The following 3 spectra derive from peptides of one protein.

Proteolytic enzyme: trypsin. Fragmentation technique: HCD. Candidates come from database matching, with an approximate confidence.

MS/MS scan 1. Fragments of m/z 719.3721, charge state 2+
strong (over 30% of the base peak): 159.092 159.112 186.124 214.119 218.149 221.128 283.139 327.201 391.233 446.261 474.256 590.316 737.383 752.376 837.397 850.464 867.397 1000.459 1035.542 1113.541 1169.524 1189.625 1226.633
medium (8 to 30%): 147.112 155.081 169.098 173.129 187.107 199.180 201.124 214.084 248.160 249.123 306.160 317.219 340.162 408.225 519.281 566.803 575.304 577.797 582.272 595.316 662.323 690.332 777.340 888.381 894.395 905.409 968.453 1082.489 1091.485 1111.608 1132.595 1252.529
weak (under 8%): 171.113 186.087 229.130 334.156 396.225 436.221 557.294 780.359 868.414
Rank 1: TFGPGQLFASDVAK
Match probability: 0.99
Annotated peaks: y1 147.112, y2 218.149, y3 317.219, y5 519.281, y6 590.316, y7 737.383, y8 850.464, y10 1035.542, y11 1132.595, y11++ 566.803, y12 1189.625, y12++ 595.316, b2 249.123, y2-NH3 201.124, a2 221.128, int. PGQ 283.139, int. GPGQ 340.162, int. PGQL 396.225

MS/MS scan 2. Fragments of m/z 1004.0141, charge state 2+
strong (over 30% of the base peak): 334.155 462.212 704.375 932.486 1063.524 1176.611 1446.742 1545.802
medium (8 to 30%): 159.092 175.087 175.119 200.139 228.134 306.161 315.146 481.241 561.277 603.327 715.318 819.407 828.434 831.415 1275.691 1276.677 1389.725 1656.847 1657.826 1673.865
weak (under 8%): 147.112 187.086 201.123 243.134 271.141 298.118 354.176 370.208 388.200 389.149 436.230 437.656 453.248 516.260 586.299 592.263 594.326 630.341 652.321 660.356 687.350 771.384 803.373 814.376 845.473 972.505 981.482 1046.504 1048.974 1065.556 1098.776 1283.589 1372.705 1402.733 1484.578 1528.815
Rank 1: FWQVGNVLMLDTPTMVR
Match probability: 0.99
Annotated peaks: y1 175.119, y5 603.327, y6 704.375, y7 819.407, y8 932.486, y9 1063.524, y10 1176.611, y11 1275.691, y12 1389.725, y13 1446.742, y14 1545.802, y15 1673.865, b2 334.155, b3 462.212, b4 561.277, b7 831.415, y3-NH3 388.200, y5-NH3 586.299, y6-NH3 687.350, y9-NH3 1046.504, y12-NH3 1372.705, y15-NH3 1656.847, y15-H2O++ 828.434, b6-NH3 715.318, a2 306.161, int. QV-CO 200.139, int. QV 228.134, int. VGN 271.141, int. WQ 315.146, int. VGNV 370.208, Imm-W 159.092

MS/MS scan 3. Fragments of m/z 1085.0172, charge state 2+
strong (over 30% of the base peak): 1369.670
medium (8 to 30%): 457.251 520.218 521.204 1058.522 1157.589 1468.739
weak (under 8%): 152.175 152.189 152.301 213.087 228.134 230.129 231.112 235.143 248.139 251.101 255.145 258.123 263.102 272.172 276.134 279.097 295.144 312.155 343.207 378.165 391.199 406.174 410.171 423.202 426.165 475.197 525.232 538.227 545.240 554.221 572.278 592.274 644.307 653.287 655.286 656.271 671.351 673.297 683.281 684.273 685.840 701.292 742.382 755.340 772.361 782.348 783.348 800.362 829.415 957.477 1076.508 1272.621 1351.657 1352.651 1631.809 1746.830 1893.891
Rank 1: QFFDYVPDVTQSAVDNAPR
Match probability: 0.99
Annotated peaks: y2 272.172, y3 343.207, y4 457.251, y5 572.278, y6 671.351, y7 742.382, y8 829.415, y9 957.477, y10 1058.522, y11 1157.589, y12 1272.621, y13 1369.670, y14 1468.739, y15 1631.809, y16 1746.830, y17 1893.891, b2 276.134, b3 423.202, b4 538.227, b5 701.292, b6 800.362, y2-NH3 255.145, y13-H2O 1351.657, y13-NH3 1352.651, b2-H2O 258.123, b3-NH3 406.174, b4-H2O 520.218, b4-NH3 521.204, b5-H2O 683.281, b5-NH3 684.273, b6-H2O 782.348, a2 248.139, a5 673.297, a6 772.361, precursor-NH3++ 1076.508, int. PD 213.087, int. DY-CO 251.101, int. FD 263.102, int. DY 279.097, int. FF 295.144, int. VPD 312.155, int. DYV 378.165, int. FFD 410.171, int. FDY 426.165, int. FDYV 525.232

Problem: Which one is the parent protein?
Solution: Prepilin-type N-terminal cleavage/methylation domain-containing protein (Bd2724, Q6MJP6, Bdellovibrio bacteriovorus).

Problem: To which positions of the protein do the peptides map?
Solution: QFFDYVPDVTQSAVDNAPR (82-100), FWQVGNVLMLDTPTMVR (170-186), TFGPGQLFASDVAK (289-302).

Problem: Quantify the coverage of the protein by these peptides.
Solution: The peptides cover 50 of the 325 residues, i.e. 15%.